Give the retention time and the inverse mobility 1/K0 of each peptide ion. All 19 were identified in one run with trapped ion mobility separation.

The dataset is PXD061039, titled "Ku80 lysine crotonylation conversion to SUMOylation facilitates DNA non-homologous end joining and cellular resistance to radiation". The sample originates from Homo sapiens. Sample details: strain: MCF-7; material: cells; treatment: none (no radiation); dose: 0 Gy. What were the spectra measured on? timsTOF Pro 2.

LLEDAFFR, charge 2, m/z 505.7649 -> 1/K0 0.845, RT 50.0 min
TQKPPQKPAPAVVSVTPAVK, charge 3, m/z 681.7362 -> 1/K0 0.917, RT 15.6 min
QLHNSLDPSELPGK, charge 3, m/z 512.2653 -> 1/K0 0.823, RT 20.1 min
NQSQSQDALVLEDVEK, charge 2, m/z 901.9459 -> 1/K0 1.113, RT 35.5 min
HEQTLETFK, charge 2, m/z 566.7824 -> 1/K0 0.881, RT 8.0 min
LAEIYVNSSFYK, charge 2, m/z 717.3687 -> 1/K0 1.019, RT 44.3 min
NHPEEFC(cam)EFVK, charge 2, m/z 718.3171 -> 1/K0 1.034, RT 22.9 min
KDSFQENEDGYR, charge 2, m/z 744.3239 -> 1/K0 0.994, RT 6.8 min
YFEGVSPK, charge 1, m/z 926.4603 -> 1/K0 1.179, RT 14.5 min
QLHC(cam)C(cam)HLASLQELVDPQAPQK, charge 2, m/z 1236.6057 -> 1/K0 1.341, RT 38.8 min
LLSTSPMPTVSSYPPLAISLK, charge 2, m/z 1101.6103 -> 1/K0 1.261, RT 75.5 min
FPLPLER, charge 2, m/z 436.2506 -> 1/K0 0.840, RT 62.2 min
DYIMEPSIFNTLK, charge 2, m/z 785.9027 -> 1/K0 1.053, RT 72.4 min
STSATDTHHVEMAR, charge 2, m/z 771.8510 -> 1/K0 1.033, RT 3.9 min
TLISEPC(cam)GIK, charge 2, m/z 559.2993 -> 1/K0 0.906, RT 24.7 min
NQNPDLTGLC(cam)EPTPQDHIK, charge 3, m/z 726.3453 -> 1/K0 0.925, RT 28.6 min
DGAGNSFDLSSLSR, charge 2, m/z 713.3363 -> 1/K0 0.989, RT 42.6 min
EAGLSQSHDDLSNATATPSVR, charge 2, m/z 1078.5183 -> 1/K0 1.200, RT 20.7 min
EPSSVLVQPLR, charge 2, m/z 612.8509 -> 1/K0 0.927, RT 32.6 min